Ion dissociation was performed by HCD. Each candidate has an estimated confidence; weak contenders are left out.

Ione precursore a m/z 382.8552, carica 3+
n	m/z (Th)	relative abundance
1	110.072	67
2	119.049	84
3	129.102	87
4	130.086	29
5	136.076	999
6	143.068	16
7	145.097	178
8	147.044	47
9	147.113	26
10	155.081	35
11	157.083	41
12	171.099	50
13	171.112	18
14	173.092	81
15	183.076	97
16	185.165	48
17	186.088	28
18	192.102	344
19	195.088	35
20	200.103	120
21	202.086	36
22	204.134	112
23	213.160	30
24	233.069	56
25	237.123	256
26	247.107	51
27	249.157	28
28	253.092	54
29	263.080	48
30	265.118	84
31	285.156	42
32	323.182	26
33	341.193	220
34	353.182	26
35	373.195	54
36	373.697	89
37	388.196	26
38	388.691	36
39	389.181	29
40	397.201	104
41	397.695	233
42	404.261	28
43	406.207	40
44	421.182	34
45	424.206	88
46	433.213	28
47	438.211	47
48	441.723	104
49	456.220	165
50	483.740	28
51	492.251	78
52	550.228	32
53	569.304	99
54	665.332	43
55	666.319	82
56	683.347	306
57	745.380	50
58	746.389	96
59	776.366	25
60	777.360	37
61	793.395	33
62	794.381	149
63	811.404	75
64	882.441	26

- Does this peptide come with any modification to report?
  Nope.

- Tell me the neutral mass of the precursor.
  Result 1145.544 Da; calc: (m/z − 1.00728) × 3.

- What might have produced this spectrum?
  {"YTAQNLDHGK": "firm"}

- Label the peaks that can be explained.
  imm(H) at 110.072 | y1-H2O at 129.102 | y1-NH3 at 130.086 | imm(Y) at 136.076 | int(TA-CO) at 145.097 | y1 at 147.113 | int(TA-H2O) at 155.081 | y3++ at 171.099 | int(TA) at 173.092 | int(HG) at 195.088 | int(AQ) at 200.103 | y2 at 204.134 | a2 at 237.123 | b2-H2O at 247.107 | int(DH) at 253.092 | b2 at 265.118 | y5++ at 285.156 | y3-H2O at 323.182 | y3 at 341.193 | y7-H2O++ at 397.201 | y7-NH3++ at 397.695 | y7++ at 406.207 | y8-NH3++ at 433.213 | y4-H2O at 438.211 | y8++ at 441.723 | y4 at 456.220 | y9-NH3++ at 483.740 | y9++ at 492.251 | y5 at 569.304 | y6-H2O at 665.332 | y6-NH3 at 666.319 | y6 at 683.347 | y7-H2O at 793.395 | y7-NH3 at 794.381 | y7 at 811.404 | y8 at 882.441

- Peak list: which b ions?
  b2.